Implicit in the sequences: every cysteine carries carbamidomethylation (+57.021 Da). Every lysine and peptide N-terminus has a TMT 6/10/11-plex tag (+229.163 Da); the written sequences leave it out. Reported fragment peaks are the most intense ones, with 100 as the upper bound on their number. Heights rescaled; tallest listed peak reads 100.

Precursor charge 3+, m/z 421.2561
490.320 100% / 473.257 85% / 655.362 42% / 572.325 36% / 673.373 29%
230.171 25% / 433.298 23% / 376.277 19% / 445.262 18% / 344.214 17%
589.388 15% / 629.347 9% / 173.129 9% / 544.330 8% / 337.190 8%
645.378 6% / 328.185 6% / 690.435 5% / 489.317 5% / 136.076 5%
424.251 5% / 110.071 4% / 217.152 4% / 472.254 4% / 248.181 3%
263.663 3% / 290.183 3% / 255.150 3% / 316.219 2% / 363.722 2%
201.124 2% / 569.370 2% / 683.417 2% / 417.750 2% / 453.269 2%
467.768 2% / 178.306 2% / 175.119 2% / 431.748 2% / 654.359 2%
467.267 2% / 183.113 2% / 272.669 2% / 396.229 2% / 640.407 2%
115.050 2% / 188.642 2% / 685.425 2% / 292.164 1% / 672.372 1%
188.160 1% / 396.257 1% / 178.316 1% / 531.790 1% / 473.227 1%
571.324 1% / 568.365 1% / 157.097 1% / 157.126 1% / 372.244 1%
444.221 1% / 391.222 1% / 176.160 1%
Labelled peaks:
376.277 y1
188.642 y1²⁺
433.298 y2
217.152 y2²⁺
490.320 y3
589.388 y4
690.435 y5
344.214 b1
473.257 b2
572.325 b3
673.373 b4
655.362 b4-H2O
316.219 a1
445.262 a2
544.330 a3
645.378 a4
115.050 internal GG
157.097 internal VG
173.129 internal VT-CO
183.113 internal VT-H2O
201.124 internal VT
230.171 whole tag
Possible sequences:
1. NEVTVGGK - high
PTMs: only the fixed ones
Formula: C49[13C]8H98N12[15N]2O17
Error: +1.7 ppm
Order not shown by the fragments: none

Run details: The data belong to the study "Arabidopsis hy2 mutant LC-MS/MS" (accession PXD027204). Organism(s): Arabidopsis thaliana. Recorded for this sample: strain: Col-4; material: seedlings; genotype: wild type; medium: half-strength Murashige and Skoog, 1% sucrose, agar; fraction: 5. Digestion was done with trypsin. MS instrument: Orbitrap Fusion Lumos | fragmentation: HCD.